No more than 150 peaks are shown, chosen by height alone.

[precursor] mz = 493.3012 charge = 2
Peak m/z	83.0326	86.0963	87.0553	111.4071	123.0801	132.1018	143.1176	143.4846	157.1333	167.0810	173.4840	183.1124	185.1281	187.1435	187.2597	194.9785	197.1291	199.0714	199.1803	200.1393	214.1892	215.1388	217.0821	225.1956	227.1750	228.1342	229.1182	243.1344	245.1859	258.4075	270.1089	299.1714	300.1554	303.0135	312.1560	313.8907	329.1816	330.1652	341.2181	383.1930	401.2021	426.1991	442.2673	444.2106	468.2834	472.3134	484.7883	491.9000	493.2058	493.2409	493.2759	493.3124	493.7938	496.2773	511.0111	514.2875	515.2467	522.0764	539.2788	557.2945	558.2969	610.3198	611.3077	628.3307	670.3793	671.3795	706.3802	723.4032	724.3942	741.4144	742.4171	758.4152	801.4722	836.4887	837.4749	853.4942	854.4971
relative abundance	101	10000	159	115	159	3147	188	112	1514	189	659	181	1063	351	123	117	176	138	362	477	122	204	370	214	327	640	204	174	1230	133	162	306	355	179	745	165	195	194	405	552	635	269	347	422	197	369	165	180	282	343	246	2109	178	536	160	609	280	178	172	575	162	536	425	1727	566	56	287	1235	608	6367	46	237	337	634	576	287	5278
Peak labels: imm L/I 86.0963 | b7+ 741.4144 | b8+ 854.4971 | y1+ 132.1018 | b6+ 628.3307 | a2+ 157.1333 | b7-H2O+ 723.4032 | y2+ 245.1859 | b2+ 185.1281 | internal-LDT-H2O 312.1560 | internal-IN 228.1342 | b4+ 401.2021 | b8-H2O+ 836.4887 | b5+ 514.2875 | b7-NH3+ 724.3942 | b8-NH3+ 837.4749 | b4-H2O+ 383.1930 | b5-H2O+ 496.2773 | b6-H2O+ 610.3198 | internal-IN-CO 200.1393 | b6-NH3+ 611.3077 | internal-DTIN 444.2106 | internal-INI 341.2181 | internal-DT 217.0821 | y4+ 472.3134 | b3+ 300.1554 | internal-TI-CO 187.1435 | internal-TINI 442.2673 | y7+ 801.4722 | y2-H2O+ 227.1750 | internal-LD 229.1182 | internal-TI 215.1388 | internal-TIN 329.1816 | internal-LDT 330.1652 | internal-TI-H2O 197.1291 | prec-NH3++ 484.7883 | imm N 87.0553 | internal-DT-H2O 199.0714 | b7+ isotope 742.4171
Plausible peptides:
1. ALDTINILL: 99%
Calculated monoisotopic mass: 984.5855 Da | Mass error: +2.3 ppm | Share of listed intensity explained: 80% | Bond coverage: 7 of 8 | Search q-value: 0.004 | Precursor neutral mass: 984.588 Da | Residues the ladder does not order: A1-L2

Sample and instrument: Sampled organism(s): Homo sapiens. Recorded for this sample: run type: fraction series; strain: SK-N-MC expressing HLA-A*02:01; material: cells; health: Ewing sarcoma; treatment: untreated; extract: HLA class I peptides (bb7.2 immunoprecipitation); fraction: 9. Prep note: protease digestion skipped. Instrument used: Orbitrap Fusion.